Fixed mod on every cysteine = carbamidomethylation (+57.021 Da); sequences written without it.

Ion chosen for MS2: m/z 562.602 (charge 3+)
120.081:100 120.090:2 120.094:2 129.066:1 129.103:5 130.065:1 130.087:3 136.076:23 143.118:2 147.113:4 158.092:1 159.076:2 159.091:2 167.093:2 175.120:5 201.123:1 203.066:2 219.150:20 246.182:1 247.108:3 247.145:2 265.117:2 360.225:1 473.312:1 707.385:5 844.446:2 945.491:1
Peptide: FVSDYETHGAGFSIR (prob. 0.90)
Elemental formula: C76H108N20O24
Share of listed intensity explained: 82%
Bonds covered: 5 of 14
Precursor neutral mass: 1684.784 Da
Order not shown by the fragments: F1-V2, S3-E6, G9-I14
Labelled peaks: 120.081: imm(F), 129.066: int(GA), 136.076: imm(Y), 158.092: y1-NH3, 175.120: y1, 201.123: int(SI), 203.066: int(SD), 219.150: a2, 247.145: b2, 707.385: y7, 844.446: y8, 945.491: y9

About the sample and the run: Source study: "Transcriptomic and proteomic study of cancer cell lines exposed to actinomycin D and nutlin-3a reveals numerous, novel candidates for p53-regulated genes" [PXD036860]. The biological source of the sample is Homo sapiens. The sample: strain: A549; time: 48 h; medium: DMEM + 10% FBS 24 h, then serum-free DMEM 24 h. Digestion: trypsin. Instrument: Q Exactive, HCD.